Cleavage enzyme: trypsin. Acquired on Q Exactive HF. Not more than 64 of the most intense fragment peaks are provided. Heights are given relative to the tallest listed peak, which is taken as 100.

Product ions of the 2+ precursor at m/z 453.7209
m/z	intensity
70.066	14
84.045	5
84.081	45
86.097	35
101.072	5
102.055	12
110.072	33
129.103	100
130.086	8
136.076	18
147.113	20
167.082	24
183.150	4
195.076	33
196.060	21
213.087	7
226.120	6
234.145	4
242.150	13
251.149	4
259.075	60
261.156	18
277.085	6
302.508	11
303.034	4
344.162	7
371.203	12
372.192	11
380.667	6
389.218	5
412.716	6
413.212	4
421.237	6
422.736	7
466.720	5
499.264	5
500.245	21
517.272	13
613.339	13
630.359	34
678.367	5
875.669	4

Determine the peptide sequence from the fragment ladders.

Since the precursor at m/z 453.7209 has charge 2+, its neutral mass is 905.427 Da.

y series, C-terminal end first, starting from the mass of water plus a proton (19.018):
y1 147.113: +128.095 = K
y2 261.156: +114.043 = N
y3 389.218: +128.062 = Q
y4 517.272: +128.054 = Q
y5 630.359: +113.087 = L/I
Subtracting the last y ion from MH+: 276.08 = maybe E + M(+15.99); order not shown

Combined: [276.08]LQQNK. These steps give only the mass of each gap. Leu and Ile weigh the same, so both are written L.

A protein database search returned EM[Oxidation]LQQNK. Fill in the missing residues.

276.08 = EM[Oxidation] (calculated 276.078)
Peptide mass: 905.428 Da (calculated).

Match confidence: 0.99
Marked peaks: {"y1": 147.11, "y2": 261.16, "y3": 389.22, "y4": 517.27, "y5": 630.36, "b2": 277.09, "y1-H2O": 129.10, "y1-NH3": 130.09, "y3-H2O": 371.20, "y3-NH3": 372.19, "y4-H2O": 499.26, "y4-NH3": 500.25, "b2-CH4SO": 213.09, "b2-H2O": 259.08, "a1": 102.06, "imm(E-H2O)": 84.05, "imm(K-NH3)": 84.08, "imm(L/I)": 86.10, "imm(Q)": 101.07}